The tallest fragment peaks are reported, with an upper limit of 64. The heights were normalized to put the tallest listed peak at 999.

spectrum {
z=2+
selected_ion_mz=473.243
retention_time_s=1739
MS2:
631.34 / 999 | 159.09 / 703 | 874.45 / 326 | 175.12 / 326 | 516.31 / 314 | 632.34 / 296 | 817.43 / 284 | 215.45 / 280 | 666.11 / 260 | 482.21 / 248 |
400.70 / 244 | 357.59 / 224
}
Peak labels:
y1: 175.12
y4: 516.31
y5: 631.34
y6: 817.43
y7: 874.45
y6-NH3++: 400.70
imm. W: 159.09
Call: AGWDDILR
Assignment confidence: 0.99
Monoisotopic mass: 944.4716 Da | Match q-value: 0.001 | Organism: Eubacterium maltosivorans | Observed mass: 944.471 Da | Order not fixed by the main ion series: D5-L7

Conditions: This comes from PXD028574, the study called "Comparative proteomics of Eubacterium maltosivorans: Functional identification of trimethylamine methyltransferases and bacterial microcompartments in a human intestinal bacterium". Sample from Eubacterium maltosivorans. Recorded for this sample: material: cells; medium: basal medium with 2.5 g/L peptone and 2.5 g/L yeast extract; treatment: betaine; dose: 20 mM; time: late exponential phase. Proteins were proteolysed with trypsin. Precursors were fragmented using HCD; instrument: Orbitrap Exploris 480.